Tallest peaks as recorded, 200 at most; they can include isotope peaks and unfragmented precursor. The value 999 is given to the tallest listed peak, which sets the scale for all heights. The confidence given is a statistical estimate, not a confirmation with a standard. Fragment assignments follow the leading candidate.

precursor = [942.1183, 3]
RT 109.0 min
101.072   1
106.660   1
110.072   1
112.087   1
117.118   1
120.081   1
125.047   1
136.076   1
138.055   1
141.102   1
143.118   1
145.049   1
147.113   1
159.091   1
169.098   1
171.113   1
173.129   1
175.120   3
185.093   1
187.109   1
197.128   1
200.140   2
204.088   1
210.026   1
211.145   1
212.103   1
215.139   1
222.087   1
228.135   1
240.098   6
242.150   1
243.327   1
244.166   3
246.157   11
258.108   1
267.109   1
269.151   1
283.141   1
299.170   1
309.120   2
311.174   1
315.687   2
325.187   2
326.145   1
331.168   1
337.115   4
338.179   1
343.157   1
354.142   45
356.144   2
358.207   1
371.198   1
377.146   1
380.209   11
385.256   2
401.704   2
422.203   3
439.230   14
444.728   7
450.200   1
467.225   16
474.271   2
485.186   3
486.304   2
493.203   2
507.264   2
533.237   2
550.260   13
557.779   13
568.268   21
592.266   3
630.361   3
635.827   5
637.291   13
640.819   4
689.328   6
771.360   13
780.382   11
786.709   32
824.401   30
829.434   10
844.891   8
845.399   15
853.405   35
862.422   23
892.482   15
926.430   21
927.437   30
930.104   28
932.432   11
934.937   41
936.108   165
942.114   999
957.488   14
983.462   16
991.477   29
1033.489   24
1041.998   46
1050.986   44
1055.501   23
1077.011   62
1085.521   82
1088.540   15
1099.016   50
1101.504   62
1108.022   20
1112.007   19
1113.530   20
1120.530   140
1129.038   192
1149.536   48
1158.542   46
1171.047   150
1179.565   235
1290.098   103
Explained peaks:
y1	175.120
y2	246.157
y4	474.271
y5	630.361
y5^2	315.687
y6^2	380.209
y7^2	444.728
y9^2	557.779
y10^2	635.827
y13^2	853.405
y14^2	934.937
y15^2	991.477
y16^2	1041.998
y17^2	1085.521
y18^2	1129.038
y19^2	1179.565
y20^3	824.401
y21^3	862.422
b2	240.098
b3	354.142
b4	467.225
b5	568.268
b21^2	1290.098
y6-18^2	371.198
y12-17^2	771.360
y13-17^2	844.891
y14-17^2	926.430
y16-17^2	1033.489
y17-17^2	1077.011
y18-17^2	1120.530
y19-17^2	1171.047
b2-18	222.087
b3-17	337.115
b4-17	450.200
b5-18	550.260
b6-18	637.291
a2	212.103
a3	326.145
a4	439.230
parent-18^3	936.108
parent^3	942.114
LT-18 internal	197.128
NL-28 internal	200.140
LT internal	215.139
NL internal	228.135
PEE internal	356.144
PEEE internal	485.186
FQC[Carbamidomethyl]R internal	592.266
Imm-Q	101.072
Imm-R-17	112.087
Imm-F	120.081
Imm-Y	136.076
y13-17^2 13C	845.399
Assignment: [Gln->pyro-Glu]-QQNLTSSTLYFQC[Carbamidomethyl]RPEEERVEAR [99%]
Precursor error: +3.0 ppm | Protein: SAG-related sequence protein SRS48K (TGVEG_441960, V4YIR2) | Taxon: Toxoplasma gondii | Observed mass: 2823.333 Da | Residues whose order the peaks leave open: Q1-Q2, F11-C13, P15-E16, V20-E21

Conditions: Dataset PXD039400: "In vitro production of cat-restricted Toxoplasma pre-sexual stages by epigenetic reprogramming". The study's record names Homo sapiens and Toxoplasma gondii RH. The sample was digested using trypsin. Instrument = Q Exactive HF.